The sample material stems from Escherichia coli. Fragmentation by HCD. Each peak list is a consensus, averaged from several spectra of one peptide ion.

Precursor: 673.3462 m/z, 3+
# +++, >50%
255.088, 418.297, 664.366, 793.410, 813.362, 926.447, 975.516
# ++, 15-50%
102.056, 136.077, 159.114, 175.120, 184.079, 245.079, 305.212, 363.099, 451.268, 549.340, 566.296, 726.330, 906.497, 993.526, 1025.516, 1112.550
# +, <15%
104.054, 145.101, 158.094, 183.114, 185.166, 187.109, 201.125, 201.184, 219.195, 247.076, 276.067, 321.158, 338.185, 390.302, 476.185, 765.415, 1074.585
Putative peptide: [+304.2054]-IMDELSVISC[+57.0215]DLYR
Match probability: 0.99
Modifications: an iTRAQ 8-plex tag on the N-terminus and carbamidomethylation on C10 | Cleavages seen: 13 of 13 | Order not fixed by the main ion series: none
Ion assignments: 102.056 = immonium E, 104.054 = immonium M, 136.077 = immonium Y, 158.094 = y1-NH3, 159.114 = internal-SV-CO, 175.120 = y1, 183.114 = internal-LS-H2O, 187.109 = internal-SV, 201.125 = internal-LS, 245.079 = internal-DE, 247.076 = internal-MD, 276.067 = internal-C[+57.0215]D, 305.212 = whole tag, 321.158 = y2-NH3, 338.185 = y2, 363.099 = internal-SC[+57.0215]D, 390.302 = a1, 418.297 = b1, 451.268 = y3, 476.185 = internal-ISC[+57.0215]D, 549.340 = b2, 566.296 = y4, 664.366 = b3, 726.330 = y5, 765.415 = a4, 793.410 = b4, 813.362 = y6, 906.497 = b5, 926.447 = y7, 975.516 = b6-H2O, 993.526 = b6, 1025.516 = y8, 1074.585 = b7-H2O, 1112.550 = y9